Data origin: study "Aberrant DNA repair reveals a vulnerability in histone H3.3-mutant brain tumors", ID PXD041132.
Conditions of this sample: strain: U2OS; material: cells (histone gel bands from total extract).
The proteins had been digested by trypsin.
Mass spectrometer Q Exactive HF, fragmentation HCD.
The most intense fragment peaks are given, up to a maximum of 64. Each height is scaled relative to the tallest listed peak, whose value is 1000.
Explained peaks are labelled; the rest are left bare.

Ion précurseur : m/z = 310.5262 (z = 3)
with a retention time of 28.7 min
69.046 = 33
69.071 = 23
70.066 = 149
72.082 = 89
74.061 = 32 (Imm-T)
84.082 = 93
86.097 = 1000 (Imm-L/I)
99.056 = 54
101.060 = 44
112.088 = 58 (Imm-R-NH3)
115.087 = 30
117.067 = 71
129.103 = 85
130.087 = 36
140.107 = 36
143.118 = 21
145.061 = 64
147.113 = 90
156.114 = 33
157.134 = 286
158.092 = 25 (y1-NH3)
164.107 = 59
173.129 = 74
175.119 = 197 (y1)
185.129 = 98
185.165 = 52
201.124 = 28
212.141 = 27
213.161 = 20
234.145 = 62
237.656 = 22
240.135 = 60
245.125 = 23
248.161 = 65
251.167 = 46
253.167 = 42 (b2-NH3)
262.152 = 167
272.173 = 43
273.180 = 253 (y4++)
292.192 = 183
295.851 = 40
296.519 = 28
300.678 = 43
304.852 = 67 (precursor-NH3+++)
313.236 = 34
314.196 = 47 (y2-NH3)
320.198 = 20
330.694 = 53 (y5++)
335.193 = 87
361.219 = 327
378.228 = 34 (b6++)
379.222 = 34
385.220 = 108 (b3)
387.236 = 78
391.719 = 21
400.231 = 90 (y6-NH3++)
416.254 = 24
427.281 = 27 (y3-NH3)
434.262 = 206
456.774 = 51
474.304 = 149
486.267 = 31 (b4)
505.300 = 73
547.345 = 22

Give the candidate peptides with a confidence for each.
IRDTLRR - 0.90

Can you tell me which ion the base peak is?
m/z 86.097 is Imm-L/I: the immonium ion of leucine or isoleucine.

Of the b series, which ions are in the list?
b3, b4 and b6.

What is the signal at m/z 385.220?
m/z 385.220 corresponds to b3, i.e. the first 3 residues (IRD), charge 1+.

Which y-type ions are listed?
y1, y4 and y5.